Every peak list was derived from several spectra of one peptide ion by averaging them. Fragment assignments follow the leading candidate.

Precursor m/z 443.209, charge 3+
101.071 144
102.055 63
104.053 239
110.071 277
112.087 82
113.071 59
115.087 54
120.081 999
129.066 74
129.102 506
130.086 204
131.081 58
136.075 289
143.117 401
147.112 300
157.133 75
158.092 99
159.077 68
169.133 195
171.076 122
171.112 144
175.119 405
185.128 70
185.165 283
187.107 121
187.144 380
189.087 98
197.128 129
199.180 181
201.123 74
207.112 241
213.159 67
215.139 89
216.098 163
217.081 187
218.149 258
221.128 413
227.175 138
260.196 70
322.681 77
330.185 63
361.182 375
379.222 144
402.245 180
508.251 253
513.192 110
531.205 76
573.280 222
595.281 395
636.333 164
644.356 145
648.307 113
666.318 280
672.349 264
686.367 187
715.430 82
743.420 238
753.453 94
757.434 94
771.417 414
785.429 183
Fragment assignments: 175.119 y1 +R | 361.182 y3 +GE | 508.251 y4 +F | 595.281 y5 +S | 666.318 y6 +A | 217.081 b2 +TD | 158.092 y1-NH3 | 648.307 y6-H2O | 531.205 b6-H2O | 189.087 a2 | 102.055 immonium E | 112.087 immonium R-NH3 | 120.081 immonium F
Interpretation: TDGSSTLASFGER
Estimated probability: 99%
Molecular formula: C54H86N16O23; Calculated monoisotopic mass: 1326.6052 Da; Share of listed intensity explained: 29%; Backbone bonds with an ion: 6 of 12

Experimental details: The sample was prepared from Escherichia coli. How were the ions fragmented? By HCD.